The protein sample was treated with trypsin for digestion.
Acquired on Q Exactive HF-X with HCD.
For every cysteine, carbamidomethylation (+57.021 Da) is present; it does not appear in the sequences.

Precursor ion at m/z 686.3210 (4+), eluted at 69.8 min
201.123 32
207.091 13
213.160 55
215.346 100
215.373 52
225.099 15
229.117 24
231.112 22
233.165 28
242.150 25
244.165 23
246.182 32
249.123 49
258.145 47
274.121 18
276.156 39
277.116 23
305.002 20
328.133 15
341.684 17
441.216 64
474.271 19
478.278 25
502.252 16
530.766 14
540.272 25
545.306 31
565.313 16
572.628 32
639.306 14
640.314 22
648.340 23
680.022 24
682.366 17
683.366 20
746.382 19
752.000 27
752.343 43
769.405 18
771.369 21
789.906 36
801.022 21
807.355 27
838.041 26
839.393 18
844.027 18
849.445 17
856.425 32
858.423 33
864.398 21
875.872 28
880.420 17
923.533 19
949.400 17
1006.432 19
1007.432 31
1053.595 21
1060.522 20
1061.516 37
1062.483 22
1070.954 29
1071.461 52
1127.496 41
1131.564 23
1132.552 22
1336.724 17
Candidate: LVEFLENFHTDRTEDEQFTDEK - 90%
Precursor error: +3.4 ppm; Bond coverage: 10 of 21; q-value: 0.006; Measured neutral mass: 2741.255 Da
Peaks accounted for: b2 at 213.160 | y17^2+ iso1 at 1071.461 | y2-H2O at 258.145 | y18^2+ at 1127.496 | y2 at 276.156 | y17^2+ at 1070.954 | y14^2+ at 875.872 | y18^3+ at 752.000 | y13^2+ at 807.355 | y19^3+ at 801.022 | y16^2+ at 1006.432 | y20^3+ at 844.027 | y15^2+ at 949.400 | y5 at 639.306